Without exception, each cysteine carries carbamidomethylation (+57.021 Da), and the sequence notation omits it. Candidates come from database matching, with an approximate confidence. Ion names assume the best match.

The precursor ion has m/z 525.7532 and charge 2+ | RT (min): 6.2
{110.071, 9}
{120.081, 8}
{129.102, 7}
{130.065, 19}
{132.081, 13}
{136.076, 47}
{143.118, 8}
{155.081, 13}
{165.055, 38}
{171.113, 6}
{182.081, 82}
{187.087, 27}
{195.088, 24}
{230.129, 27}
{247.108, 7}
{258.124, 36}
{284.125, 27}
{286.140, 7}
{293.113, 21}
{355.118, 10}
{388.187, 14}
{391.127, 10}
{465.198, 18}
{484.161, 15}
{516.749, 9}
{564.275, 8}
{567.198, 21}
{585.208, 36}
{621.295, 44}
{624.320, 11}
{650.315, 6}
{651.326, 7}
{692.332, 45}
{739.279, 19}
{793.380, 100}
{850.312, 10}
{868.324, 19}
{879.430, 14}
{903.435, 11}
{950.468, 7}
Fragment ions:
793.380,y8
692.332,y7
621.295,y6
258.124,b2
230.129,a2
388.187,y8-H2O²⁺
516.749,prec-H2O²⁺
564.275,y5
Hits:
1. AWTAGSNSTR - 0.85
Modified residues: none; Molecular formula: C43H67N15O16; Calculated monoisotopic mass: 1049.4890 Da; Error: +2.7 ppm; Explained intensity: 33%; Measured neutral mass: 1049.492 Da; Order taken from the database: A1-W2, S6-R10

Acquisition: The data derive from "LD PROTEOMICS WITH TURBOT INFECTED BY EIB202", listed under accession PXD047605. The analysed material came from Scophthalmus maximus. Sample details: material: liver lipid droplets; time: 48 hours post-injection; treatment: PBS injection (control). The peptides come from proteins digested with trypsin. Which instrument and fragmentation? Q Exactive HF and HCD.